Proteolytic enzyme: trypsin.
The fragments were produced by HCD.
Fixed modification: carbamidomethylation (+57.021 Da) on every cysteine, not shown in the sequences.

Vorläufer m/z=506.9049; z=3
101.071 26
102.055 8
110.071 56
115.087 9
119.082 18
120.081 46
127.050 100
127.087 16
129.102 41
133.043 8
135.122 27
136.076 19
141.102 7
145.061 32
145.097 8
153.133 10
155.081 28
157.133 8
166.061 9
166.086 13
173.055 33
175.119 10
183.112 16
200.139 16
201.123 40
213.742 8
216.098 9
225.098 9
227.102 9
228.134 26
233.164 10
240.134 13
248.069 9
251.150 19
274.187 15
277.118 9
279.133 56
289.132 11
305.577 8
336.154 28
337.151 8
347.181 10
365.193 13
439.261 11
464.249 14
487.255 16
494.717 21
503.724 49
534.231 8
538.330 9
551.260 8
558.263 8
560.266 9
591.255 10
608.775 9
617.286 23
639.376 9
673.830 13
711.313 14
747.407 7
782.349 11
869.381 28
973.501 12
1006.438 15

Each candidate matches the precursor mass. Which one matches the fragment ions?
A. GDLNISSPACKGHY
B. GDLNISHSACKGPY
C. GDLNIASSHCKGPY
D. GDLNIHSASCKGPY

GDLNIHSASCKGPY, listed as D. The b and y ion matches total 6 for A, 10 for B, 9 for C and 12 for D.

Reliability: secure
Peak identities: 279.133 is y(2) | 336.154 is y(3) | 464.249 is y(4) | 711.313 is y(6) | 782.349 is y(7) | 869.381 is y(8) | 1006.438 is y(9) | 503.724 is y(9)^2+ | 560.266 is y(10)^2+ | 617.286 is y(11)^2+ | 673.830 is y(12)^2+ | 173.055 is b(2) | 494.717 is y(9)-H2O^2+ | 551.260 is y(10)-H2O^2+ | 608.775 is y(11)-NH3^2+ | 145.061 is a(2) | 365.193 is NIH internal | 110.071 is H immonium | 133.043 is C(cam) immonium | 136.076 is Y immonium